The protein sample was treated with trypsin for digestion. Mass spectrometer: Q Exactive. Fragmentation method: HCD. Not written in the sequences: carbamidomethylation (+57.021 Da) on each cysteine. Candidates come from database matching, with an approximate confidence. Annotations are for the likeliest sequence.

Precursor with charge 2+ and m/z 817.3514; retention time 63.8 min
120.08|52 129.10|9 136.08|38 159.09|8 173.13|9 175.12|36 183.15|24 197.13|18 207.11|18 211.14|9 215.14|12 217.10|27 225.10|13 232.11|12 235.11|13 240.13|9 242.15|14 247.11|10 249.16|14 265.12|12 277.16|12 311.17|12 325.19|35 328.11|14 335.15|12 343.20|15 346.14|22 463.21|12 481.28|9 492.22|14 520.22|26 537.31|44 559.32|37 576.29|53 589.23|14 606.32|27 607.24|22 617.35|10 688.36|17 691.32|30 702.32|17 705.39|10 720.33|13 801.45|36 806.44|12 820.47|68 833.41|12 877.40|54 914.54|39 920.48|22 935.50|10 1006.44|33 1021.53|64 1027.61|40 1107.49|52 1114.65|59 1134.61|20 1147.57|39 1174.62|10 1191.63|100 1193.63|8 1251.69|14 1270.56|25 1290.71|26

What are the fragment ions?
877.40,y6
576.29,y4
120.08,imm F
1107.49,y8
136.08,imm Y
175.12,y1
1006.44,y7
691.32,y5
217.10,b2-18
1270.56,y9
346.14,b3-18
207.11,a2
235.11,b2
463.21,y3
335.15,y2
159.09,imm W

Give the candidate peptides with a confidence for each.
FSEYTEWDLQCR
Confidence: 99%
Probable co-eluting peptide: GALTVGITNTVGSSISR, 2+, precursor 816.95. Ions: b3 242.15, b4 343.20, y6 606.32, y7 705.39, y8 806.44, y9 920.48, y10 1021.53, y11 1134.61, y12 1191.63, y13 1290.71